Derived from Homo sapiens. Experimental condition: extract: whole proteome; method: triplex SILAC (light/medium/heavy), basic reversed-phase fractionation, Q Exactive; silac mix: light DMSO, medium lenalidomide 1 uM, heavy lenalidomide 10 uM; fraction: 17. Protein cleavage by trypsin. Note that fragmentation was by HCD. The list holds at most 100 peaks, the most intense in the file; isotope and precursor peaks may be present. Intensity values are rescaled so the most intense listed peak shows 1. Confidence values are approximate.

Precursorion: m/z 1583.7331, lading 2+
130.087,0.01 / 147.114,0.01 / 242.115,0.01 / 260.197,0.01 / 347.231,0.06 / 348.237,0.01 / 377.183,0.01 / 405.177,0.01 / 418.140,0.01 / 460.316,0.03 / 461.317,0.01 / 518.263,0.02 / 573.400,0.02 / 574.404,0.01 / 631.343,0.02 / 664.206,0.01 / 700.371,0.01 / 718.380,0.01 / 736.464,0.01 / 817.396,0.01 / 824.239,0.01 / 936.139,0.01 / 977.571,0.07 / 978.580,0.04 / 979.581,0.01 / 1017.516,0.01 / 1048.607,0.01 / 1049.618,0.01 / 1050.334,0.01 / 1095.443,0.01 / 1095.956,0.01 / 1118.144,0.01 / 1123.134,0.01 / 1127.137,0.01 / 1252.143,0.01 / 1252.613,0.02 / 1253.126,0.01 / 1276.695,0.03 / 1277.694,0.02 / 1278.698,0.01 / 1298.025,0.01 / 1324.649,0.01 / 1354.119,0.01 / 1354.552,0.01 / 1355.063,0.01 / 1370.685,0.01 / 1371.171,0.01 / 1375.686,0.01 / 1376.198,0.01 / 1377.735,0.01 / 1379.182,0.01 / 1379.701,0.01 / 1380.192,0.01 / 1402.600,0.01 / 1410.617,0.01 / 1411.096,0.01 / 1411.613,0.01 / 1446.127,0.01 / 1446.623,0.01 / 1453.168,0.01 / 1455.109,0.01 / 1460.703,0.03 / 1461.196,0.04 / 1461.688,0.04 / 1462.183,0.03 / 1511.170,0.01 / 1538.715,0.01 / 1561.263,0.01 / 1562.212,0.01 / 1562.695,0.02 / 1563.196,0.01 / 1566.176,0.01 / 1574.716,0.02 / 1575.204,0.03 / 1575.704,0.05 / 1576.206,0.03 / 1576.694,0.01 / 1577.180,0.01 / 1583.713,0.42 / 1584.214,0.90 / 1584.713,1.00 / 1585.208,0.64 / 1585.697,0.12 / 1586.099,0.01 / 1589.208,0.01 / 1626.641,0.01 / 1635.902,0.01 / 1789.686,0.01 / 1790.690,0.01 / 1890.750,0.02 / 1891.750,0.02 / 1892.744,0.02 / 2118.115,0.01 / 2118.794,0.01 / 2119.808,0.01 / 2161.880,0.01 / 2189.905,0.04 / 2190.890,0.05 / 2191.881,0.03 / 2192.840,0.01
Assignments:
147.114: y1
260.197: y2
347.231: y3
460.316: y4
573.400: y5
736.464: y6
977.571: y9
1048.607: y10
1276.695: y12
1377.735: y13
1252.143: y22++
1460.703: y25++
664.206: b5
824.239: b6
1050.334: b8
1626.641: b13
1789.686: b14
1890.750: b15
2189.905: b18
1095.443: b18++
1410.617: b24++
130.087: y1-NH3
2161.880: a18
1574.716: parent-H2O++
242.115: PGS internal
405.177: PGSY internal
418.140: C[+57.0215]QE internal
518.263: PGSYL internal
348.237: y3 isotope
461.317: y4 isotope
574.404: y5 isotope
978.580: y9 isotope
979.581: y9 2nd isotope
1049.618: y10 isotope
1277.694: y12 isotope
1278.698: y12 2nd isotope
1461.196: y25++ isotope
1461.688: y25++ 2nd isotope
1462.183: y25++ 3rd isotope
1575.204: parent-H2O++ isotope
1575.704: parent-H2O++ 2nd isotope
1576.206: parent-H2O++ 3rd isotope
1790.690: b14 isotope
1891.750: b15 isotope
1892.744: b15 2nd isotope
2190.890: b18 isotope
2191.881: b18 2nd isotope
Call: MDC[+57.0215]QEC[+57.0215]PEGYRVTYTPMAPGSYLISIK (prob. 99%)
Formula: C137H212N34O44S4; Monoisotopic mass: 3165.4280 Da; Precursor mass error: +7.5 ppm; Matched intensity: 21%; From protein: Filamin-A (FLNA, P21333); Position in protein: 2474-2500; Neutral mass: 3165.452 Da; Order not shown by the fragments: M1-D2, C3-E5, P7-E8, G9-T13, P16-M17, P19-S21